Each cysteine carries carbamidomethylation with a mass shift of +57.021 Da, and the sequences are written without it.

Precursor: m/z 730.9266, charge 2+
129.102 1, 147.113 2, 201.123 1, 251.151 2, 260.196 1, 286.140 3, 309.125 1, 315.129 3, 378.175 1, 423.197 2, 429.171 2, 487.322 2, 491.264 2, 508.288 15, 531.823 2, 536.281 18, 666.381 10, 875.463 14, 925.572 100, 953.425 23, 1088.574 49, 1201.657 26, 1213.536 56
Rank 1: IGDLHPQ(+0.98)IVNLLK (prob. 90%)
Chemical formula: C67H113N17O19 | Error: -0.8 ppm | Intensity explained: 74% | Backbone bonds with an ion: 8 of 12 | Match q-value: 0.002 | Protein's organism: Homo sapiens | Measured neutral mass: 1459.839 Da
Ion assignments: y1-H2O at 129.102 | y1 at 147.113 | LH internal at 251.151 | y2 at 260.196 | b3 at 286.140 | GDLH internal at 423.197 | y4 at 487.322 | a5 at 508.288 | y9^2+ at 531.823 | b5 at 536.281 | PQ(+0.98)IVNL internal at 666.381 | b8 at 875.463 | y8 at 925.572 | b10 at 1088.574 | b11 at 1201.657

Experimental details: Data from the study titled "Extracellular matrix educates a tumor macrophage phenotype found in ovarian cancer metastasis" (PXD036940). The sample material stems from Homo sapiens. The study asks whether the tumor extracellular matrix directly educates tumor-associated macrophage phenotypes in ovarian cancer omental metastasis. Patient metastatic tissues were decellularized, and their ECM composition was profiled by ECM-focused proteomics; these profiles were grouped into ECM composition groups and related to disease score and immune cell counts. Monocytes were then cultured on the decellularized tissues. Recorded for this sample: clinical group: ovarian cancer metastasis; extract: ECM enrichment, urea solubilization, trypsin digest. Proteins were subjected to digestion with trypsin. Data were collected on Q Exactive.